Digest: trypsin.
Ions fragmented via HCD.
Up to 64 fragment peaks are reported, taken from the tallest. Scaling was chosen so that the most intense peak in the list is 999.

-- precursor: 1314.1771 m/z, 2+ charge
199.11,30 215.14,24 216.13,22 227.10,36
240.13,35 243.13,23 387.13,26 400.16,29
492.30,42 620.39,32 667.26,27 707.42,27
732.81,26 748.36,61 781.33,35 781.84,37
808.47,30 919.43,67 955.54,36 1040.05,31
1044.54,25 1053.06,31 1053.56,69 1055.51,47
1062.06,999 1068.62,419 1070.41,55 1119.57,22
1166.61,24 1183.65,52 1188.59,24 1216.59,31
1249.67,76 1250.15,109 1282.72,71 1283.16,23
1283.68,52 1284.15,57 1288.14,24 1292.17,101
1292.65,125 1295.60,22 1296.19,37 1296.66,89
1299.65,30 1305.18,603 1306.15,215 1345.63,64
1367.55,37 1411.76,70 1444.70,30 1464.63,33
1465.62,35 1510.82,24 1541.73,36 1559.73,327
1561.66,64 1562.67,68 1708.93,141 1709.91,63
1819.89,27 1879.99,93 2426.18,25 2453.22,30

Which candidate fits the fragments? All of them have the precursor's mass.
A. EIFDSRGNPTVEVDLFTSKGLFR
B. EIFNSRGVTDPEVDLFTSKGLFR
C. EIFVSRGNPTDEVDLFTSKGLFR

A: EIFDSRGNPTVEVDLFTSKGLFR.

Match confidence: 99%
Peaks accounted for: 492.30 = y4; 620.39 = y5; 707.42 = y6; 808.47 = y7; 955.54 = y8; 1068.62 = y9; 1183.65 = y10; 1282.72 = y11; 1411.76 = y12; 1510.82 = y13; 1708.93 = y15; 1879.99 = y17; 1062.06 = y19++; 1119.57 = y20++; 1249.67 = y22++; 243.13 = b2; 748.36 = b6; 919.43 = b8; 1216.59 = b11; 1345.63 = b12; 1444.70 = b13; 1559.73 = b14; 1819.89 = b16; 2453.22 = b22; 1166.61 = y10-NH3; 1053.06 = y19-H2O++; 1053.56 = y19-NH3++; 1541.73 = b14-H2O; 215.14 = a2; 1188.59 = a11; 1305.18 = parent-H2O++; 199.11 = int PT; 216.13 = int SK